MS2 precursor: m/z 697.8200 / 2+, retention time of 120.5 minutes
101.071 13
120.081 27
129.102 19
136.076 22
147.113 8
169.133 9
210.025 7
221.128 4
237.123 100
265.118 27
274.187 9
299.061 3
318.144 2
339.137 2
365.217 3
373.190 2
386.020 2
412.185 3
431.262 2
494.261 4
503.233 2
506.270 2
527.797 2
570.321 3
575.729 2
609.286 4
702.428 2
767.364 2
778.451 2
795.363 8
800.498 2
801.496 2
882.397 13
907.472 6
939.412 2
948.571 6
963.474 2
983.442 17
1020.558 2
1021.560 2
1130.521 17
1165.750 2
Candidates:
1) TYFTSWDEFAK	confident
PTMs: none
Error: +4.6 ppm
Cleavages seen: 8 of 10
Protein: Signal recognition particle 9 kDa protein (ZK512.4, P34642)
Location: 2-12
Marked peaks: a2 = 237.123, b2 = 265.118, imm F = 120.081, imm Y = 136.076, y1-H2O = 129.102, y9 = 1130.521, y8 = 983.442, y7 = 882.397, y6 = 795.363, y1 = 147.113, y4 = 494.261, y5 = 609.286, b3 = 412.185, y3 = 365.217

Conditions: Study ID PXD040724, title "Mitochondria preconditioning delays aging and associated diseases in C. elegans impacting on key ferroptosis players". Organism(s): Caenorhabditis elegans. The study asks whether mild iron depletion, through frataxin silencing or the iron chelator bipyridine, protects C. elegans against hypoxia-, age- and proteotoxicity-induced neuromuscular decline, possibly by counteracting ferroptosis. Proteomics of worm lysates was used to examine the mechanism. Sample details: material: whole worms; extract: tryptic digest of worm lysate. Digestion protease: trypsin. Measured on Q Exactive.